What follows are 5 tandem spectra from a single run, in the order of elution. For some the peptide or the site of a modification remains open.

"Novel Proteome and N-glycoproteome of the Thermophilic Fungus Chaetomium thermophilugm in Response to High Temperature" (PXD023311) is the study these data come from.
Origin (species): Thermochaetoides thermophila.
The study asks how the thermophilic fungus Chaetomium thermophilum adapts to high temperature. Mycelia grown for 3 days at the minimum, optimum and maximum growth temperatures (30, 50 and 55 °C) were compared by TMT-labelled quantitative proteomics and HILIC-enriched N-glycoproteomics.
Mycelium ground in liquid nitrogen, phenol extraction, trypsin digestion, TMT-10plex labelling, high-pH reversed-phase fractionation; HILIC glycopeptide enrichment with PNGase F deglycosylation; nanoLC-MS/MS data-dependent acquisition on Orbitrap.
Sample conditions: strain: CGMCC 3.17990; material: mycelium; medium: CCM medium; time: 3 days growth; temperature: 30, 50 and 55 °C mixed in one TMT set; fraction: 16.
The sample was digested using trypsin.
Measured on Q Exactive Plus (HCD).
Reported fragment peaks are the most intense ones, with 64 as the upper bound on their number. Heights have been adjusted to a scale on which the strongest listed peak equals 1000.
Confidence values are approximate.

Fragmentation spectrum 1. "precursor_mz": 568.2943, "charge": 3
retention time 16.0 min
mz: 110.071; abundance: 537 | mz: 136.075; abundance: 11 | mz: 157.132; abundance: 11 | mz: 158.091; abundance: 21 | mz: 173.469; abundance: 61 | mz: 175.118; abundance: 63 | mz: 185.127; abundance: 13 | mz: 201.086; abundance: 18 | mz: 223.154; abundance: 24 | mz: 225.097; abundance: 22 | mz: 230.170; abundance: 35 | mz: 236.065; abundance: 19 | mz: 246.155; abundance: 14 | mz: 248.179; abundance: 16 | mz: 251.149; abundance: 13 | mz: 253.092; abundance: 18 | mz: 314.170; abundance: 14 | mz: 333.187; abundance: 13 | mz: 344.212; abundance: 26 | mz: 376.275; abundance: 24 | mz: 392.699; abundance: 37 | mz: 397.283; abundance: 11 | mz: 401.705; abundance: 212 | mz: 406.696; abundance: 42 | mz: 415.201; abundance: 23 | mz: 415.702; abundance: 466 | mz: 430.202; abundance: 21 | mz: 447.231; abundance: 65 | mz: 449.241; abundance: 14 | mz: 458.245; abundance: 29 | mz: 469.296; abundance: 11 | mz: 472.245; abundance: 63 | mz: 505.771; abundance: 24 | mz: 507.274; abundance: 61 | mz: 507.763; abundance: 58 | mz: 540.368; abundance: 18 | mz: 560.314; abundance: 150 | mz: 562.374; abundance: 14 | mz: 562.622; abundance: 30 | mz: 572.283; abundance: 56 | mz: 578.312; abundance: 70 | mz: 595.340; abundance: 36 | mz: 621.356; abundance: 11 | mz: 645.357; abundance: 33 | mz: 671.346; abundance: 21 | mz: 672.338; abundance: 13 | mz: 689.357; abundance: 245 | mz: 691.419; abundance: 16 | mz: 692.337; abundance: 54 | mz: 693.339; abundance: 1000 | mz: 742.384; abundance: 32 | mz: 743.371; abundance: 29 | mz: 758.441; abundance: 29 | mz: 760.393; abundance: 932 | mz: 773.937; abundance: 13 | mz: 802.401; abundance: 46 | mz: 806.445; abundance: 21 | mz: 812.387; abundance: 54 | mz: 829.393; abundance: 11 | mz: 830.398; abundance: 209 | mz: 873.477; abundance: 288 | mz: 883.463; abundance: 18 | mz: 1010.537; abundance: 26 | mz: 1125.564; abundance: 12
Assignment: [TMT6plex]-NYADHIAELNSAR, probability 99%
Monoisotopic mass: 1701.8637 Da
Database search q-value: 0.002
Protein match: Fumarylacetoacetase-like C-terminal domain-containing protein (CTHT_0056680, G0SCC0)
Protein's organism: Chaetomium thermophilum
Ion assignments: 110.071 is imm. H, 136.075 is imm. Y, 157.132 is int. IA-28, 158.091 is y1-17, 175.118 is y1, 185.127 is int. IA, 201.086 is int. AE, 223.154 is int. HI-28, 225.097 is int. DH-28, 230.170 is cleaved tag, 246.155 is y2, 251.149 is int. HI, 253.092 is int. DH, 314.170 is int. IAE, 333.187 is y3, 344.212 is b1, 406.696 is b5-18^2, 415.702 is b5^2, 430.202 is y4-17, 447.231 is y4, 472.245 is b6^2, 505.771 is y9^2, 507.274 is b2, 507.763 is b7^2, 560.314 is y5, 562.622 is precursor-17^3, 572.283 is b8^2, 578.312 is b3, 671.346 is y6-18, 689.357 is y6, 693.339 is b4, 742.384 is y7-18, 743.371 is y7-17, 760.393 is y7, 802.401 is a5, 812.387 is b5-18, 830.398 is b5, 873.477 is y8, 1010.537 is y9, 1125.564 is y10

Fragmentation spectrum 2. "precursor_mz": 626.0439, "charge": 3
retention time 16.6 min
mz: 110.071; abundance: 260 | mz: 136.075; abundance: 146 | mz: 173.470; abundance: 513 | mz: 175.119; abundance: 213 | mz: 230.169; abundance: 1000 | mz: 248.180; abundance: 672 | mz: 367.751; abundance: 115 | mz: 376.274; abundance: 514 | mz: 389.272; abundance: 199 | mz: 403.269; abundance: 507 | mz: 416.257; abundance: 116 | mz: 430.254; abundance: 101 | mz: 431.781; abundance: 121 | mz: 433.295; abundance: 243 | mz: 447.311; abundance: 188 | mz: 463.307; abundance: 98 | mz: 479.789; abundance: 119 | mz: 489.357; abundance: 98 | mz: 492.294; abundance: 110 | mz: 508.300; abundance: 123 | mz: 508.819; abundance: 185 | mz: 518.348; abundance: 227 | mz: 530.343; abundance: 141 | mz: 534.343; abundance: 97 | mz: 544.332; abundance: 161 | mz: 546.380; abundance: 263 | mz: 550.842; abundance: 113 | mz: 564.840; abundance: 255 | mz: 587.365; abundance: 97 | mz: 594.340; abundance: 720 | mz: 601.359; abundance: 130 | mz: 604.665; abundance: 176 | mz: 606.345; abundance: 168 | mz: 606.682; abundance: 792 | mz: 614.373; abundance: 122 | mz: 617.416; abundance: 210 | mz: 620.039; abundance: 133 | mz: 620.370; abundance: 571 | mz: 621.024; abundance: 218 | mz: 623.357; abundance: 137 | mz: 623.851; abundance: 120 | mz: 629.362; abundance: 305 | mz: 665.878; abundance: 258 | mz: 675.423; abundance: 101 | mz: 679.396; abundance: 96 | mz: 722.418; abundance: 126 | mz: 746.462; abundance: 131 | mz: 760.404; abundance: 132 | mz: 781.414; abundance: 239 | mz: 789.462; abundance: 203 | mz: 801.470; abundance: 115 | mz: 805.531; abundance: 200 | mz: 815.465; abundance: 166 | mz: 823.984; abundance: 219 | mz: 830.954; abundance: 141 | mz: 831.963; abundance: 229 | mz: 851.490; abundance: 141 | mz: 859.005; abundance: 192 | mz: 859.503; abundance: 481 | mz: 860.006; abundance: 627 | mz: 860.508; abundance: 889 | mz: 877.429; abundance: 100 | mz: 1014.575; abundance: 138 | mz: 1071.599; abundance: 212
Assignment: [TMT6plex]-K[TMT6plex]FAPNANE[Carbamidomethyl]IK[TMT6plex], probability 50%
Ion assignments: 230.169 is cleaved tag, 367.751 is b2^2, 376.274 is y1, 403.269 is b3^2, 489.357 is y2, 508.819 is b5^2, 544.332 is b6^2, 601.359 is b7^2, 620.039 is precursor-18^3, 620.370 is precursor-17^3, 675.423 is y3, 789.462 is y4, 805.531 is b3, 860.508 is y5, 1071.599 is y7

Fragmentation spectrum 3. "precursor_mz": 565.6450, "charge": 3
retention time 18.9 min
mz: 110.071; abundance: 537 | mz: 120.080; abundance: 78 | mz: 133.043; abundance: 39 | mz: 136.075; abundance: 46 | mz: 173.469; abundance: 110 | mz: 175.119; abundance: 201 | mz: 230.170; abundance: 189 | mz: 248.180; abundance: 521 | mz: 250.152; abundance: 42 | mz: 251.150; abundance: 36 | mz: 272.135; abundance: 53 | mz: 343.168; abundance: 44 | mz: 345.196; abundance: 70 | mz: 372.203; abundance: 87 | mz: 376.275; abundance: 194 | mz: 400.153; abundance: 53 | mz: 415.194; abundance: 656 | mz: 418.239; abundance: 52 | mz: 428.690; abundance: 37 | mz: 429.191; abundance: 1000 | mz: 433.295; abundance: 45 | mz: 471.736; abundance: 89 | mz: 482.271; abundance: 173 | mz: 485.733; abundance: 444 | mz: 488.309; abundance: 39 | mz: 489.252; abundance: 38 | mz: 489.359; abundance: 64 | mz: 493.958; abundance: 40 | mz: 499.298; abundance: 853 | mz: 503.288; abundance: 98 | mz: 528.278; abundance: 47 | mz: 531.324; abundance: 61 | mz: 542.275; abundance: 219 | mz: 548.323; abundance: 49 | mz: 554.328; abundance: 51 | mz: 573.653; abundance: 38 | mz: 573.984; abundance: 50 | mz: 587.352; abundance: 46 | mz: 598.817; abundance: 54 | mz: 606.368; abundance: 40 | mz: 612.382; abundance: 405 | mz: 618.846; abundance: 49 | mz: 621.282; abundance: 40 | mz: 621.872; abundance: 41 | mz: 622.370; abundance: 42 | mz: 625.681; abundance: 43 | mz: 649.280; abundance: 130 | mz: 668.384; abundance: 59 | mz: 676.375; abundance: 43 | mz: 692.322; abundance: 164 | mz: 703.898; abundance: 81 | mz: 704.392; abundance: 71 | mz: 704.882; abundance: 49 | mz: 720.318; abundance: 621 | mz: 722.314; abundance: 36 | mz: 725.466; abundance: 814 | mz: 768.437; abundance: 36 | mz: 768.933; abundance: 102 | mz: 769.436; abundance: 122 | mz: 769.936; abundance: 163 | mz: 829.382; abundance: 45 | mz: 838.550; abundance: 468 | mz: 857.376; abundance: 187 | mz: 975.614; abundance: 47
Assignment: [TMT6plex]-D[Carbamidomethyl]SC[Carbamidomethyl]AHLLIPLNR, probability 50%
Ion assignments: 110.071 is imm. H, 133.043 is imm. C(cam), 175.119 is y1, 230.170 is cleaved tag, 250.152 is y4^2, 251.150 is int. HL, 272.135 is y2-17, 429.191 is b5^2, 482.271 is y4-17, 485.733 is b6^2, 488.309 is y8^2, 489.252 is b2, 499.298 is y4, 542.275 is b7^2, 598.817 is b8^2, 612.382 is y5, 621.282 is a3, 649.280 is b3, 692.322 is a4, 720.318 is b4, 725.466 is y6, 829.382 is a5, 838.550 is y7, 857.376 is b5, 975.614 is y8

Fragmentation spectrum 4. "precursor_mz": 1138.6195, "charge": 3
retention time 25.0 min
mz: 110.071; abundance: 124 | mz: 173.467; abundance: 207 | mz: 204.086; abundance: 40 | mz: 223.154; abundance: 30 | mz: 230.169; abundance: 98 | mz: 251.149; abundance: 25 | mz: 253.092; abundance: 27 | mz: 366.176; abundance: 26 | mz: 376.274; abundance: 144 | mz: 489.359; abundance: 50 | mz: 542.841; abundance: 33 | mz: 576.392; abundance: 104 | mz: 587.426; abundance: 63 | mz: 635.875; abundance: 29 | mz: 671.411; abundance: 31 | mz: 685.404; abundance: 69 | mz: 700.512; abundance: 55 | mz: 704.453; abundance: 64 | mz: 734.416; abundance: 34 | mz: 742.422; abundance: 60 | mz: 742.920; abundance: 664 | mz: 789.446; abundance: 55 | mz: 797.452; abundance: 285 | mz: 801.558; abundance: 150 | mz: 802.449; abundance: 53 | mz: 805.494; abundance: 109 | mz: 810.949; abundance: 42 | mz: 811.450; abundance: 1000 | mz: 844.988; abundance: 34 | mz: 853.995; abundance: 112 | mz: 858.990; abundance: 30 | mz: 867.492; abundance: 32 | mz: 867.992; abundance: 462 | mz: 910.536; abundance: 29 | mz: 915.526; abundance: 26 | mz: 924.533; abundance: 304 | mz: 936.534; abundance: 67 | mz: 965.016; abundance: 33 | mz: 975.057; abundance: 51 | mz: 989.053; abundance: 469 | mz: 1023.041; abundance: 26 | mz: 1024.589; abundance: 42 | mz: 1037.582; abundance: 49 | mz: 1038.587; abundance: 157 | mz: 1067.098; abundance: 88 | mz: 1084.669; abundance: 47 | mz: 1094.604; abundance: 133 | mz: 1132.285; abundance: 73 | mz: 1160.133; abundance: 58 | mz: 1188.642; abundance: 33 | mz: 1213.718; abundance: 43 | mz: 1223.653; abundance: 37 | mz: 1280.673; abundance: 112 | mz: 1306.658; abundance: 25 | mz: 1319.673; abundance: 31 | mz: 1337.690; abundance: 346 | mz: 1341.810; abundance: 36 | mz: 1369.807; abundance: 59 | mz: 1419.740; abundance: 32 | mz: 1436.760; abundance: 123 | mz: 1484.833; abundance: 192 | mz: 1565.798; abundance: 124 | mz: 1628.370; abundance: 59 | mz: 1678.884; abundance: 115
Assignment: [TMT6plex]-K[TMT6plex]LTPGEEGVDHIIEVGGEGTMTQSLK[TMT6plex] with an M+1 precursor, probability 99%
Monoisotopic mass: 3411.8528 Da
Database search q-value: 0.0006
Protein match: Alcohol dehydrogenase-like protein (CTHT_0049370, G0SB93)
Protein's organism: Chaetomium thermophilum
Ion assignments: 110.071 is imm. H, 223.154 is int. HI-28, 230.169 is cleaved tag, 251.149 is int. HI, 253.092 is int. DH, 366.176 is int. DHI, 376.274 is y1, 489.359 is y2, 542.841 is b6^2, 576.392 is y3, 587.426 is b1, 635.875 is b8^2, 685.404 is b9^2, 700.512 is b2, 704.453 is y4, 742.920 is b10^2, 801.558 is b3, 802.449 is b11-18^2, 805.494 is y5, 811.450 is b11^2, 858.990 is b12-18^2, 867.992 is b12^2, 915.526 is b13-18^2, 924.533 is b13^2, 936.534 is y6, 965.016 is y16^2, 989.053 is b14^2, 1037.582 is y7, 1038.587 is b15^2, 1067.098 is b16^2, 1084.669 is b6, 1094.604 is y8, 1132.285 is precursor-18^3, 1160.133 is b18^2, 1188.642 is b19^2, 1213.718 is b7, 1223.653 is y9, 1280.673 is y10, 1306.658 is y23^2, 1319.673 is y11-18, 1337.690 is y11, 1341.810 is a9, 1369.807 is b9, 1419.740 is y12-17, 1436.760 is y12, 1484.833 is b10, 1565.798 is y13, 1678.884 is y14

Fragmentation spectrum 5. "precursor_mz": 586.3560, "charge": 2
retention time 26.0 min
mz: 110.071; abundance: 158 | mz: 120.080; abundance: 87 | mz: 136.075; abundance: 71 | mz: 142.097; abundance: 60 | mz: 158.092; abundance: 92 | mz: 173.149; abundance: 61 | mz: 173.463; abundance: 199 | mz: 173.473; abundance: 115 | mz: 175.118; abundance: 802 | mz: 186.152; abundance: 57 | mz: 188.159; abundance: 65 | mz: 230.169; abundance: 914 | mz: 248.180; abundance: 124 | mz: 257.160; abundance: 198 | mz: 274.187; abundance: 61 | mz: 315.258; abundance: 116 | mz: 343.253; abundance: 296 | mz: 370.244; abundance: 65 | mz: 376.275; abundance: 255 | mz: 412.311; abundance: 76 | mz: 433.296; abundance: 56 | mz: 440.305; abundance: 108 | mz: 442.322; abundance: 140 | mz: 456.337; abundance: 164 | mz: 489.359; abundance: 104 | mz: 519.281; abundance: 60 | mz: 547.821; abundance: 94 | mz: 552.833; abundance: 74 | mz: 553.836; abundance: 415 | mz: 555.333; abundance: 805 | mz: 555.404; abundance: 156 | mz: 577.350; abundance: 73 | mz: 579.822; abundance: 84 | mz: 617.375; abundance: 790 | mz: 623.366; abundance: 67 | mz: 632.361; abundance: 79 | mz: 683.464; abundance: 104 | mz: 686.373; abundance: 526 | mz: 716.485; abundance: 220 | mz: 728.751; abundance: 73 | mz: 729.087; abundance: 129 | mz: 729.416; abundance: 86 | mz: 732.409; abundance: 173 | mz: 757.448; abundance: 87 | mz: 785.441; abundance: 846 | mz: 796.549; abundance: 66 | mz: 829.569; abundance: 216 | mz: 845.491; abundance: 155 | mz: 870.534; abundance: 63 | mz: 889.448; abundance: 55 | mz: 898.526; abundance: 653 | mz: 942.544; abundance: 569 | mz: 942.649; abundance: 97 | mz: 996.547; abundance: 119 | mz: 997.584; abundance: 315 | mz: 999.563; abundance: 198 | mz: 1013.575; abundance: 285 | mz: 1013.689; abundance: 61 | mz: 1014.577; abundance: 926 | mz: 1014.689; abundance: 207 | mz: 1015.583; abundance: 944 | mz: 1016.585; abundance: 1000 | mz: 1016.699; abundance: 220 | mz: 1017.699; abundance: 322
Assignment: [TMT6plex]-PIDMVIVR, probability 99%
Monoisotopic mass: 1170.6998 Da
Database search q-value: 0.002
Protein match: homoisocitrate dehydrogenase (CTHT_0055150, G0SBX6)
Protein's organism: Chaetomium thermophilum
Ion assignments: 158.092 is y1-17, 175.118 is y1, 230.169 is cleaved tag, 257.160 is y2-17, 274.187 is y2, 370.244 is y3-17, 412.311 is a2, 440.305 is b2, 555.333 is b3, 577.350 is precursor-18^2, 617.375 is y5, 686.373 is b4, 732.409 is y6, 757.448 is a5, 785.441 is b5, 845.491 is y7, 870.534 is a6, 898.526 is b6, 997.584 is b7